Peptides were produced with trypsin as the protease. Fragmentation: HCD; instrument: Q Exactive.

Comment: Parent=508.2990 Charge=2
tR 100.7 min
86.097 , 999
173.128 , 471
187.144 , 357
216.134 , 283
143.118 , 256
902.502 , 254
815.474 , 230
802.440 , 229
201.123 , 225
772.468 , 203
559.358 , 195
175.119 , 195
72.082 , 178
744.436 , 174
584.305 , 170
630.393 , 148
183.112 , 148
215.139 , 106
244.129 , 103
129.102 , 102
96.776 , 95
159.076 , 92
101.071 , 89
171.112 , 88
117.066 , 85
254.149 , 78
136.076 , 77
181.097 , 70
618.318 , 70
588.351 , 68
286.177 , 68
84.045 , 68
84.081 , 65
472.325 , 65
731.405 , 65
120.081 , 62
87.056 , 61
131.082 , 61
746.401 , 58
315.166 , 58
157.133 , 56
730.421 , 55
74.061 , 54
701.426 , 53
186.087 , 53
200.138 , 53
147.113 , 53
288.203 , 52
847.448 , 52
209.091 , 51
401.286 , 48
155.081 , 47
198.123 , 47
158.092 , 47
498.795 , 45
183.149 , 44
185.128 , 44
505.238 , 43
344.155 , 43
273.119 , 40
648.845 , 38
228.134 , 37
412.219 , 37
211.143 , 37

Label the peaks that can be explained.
{"175.119": "y1 +R", "288.203": "y2 +I", "401.286": "y3 +I", "472.325": "y4 +A", "559.358": "y5 +S", "630.393": "y6 +A", "744.436": "y7 +N", "815.474": "y8 +A", "902.502": "y9 +S", "201.123": "b2 +IS", "158.092": "y1-17", "183.112": "b2-18", "254.149": "b3-18", "173.128": "a2", "131.082": "SA-28 internal", "157.133": "AI-28 internal", "159.076": "SA internal", "185.128": "AI internal", "186.087": "AN internal", "273.119": "SAN internal", "344.155": "SANA internal", "86.097": "immonium L/I", "87.056": "immonium N"}

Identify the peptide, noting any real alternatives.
{"ISANASAIIR": "confident, 99%"}

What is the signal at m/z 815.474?
m/z 815.474 is identified as y8, representing the last 8 residues (ANASAIIR), charge 1+.

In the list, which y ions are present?
y1, y2, y3, y4, y5, y6, y7, y8 and y9.

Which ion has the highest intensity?
That peak, m/z 86.097, is immonium L/I: the immonium ion of leucine or isoleucine.

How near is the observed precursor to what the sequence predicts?
Expected m/z 508.2984; deviation +1.2 ppm.